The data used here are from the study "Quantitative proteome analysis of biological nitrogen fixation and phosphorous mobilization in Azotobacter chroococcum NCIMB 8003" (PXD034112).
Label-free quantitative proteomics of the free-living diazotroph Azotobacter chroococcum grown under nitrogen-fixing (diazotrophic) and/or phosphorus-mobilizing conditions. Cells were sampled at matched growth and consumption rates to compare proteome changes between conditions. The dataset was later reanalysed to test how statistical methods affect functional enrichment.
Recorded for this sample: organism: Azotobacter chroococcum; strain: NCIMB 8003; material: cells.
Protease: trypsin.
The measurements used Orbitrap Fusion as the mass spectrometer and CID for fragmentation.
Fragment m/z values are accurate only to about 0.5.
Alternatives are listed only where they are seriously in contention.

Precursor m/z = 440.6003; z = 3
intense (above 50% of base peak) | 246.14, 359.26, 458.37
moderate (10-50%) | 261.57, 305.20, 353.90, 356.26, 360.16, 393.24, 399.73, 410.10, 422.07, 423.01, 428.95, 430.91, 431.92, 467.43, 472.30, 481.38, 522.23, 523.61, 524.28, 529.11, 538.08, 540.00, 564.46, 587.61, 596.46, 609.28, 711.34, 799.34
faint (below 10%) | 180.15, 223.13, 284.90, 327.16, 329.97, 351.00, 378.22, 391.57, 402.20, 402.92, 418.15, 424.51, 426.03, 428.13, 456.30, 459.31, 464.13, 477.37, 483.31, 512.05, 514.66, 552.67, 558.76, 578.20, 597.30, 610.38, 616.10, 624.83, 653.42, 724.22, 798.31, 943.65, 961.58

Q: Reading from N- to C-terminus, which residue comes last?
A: That is arginine (R).

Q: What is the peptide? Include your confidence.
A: AGLKLLDSYLAR (99%)

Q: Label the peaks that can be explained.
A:
y3	359.26
y2	246.14
b8++	399.73
b9-H2O++	472.30
b7++	356.26
y10++ or b6	596.46
y3 isotope	360.16
b10++	538.08
b7	711.34
y5	609.28
b9++	481.38
y5++	305.20
y4	522.23
y9++	540.00
b11-H2O++	564.46
b9	961.58
y11++	624.83
y3++	180.15
b8	798.31
y6	724.22
b5	483.31
y5 isotope	610.38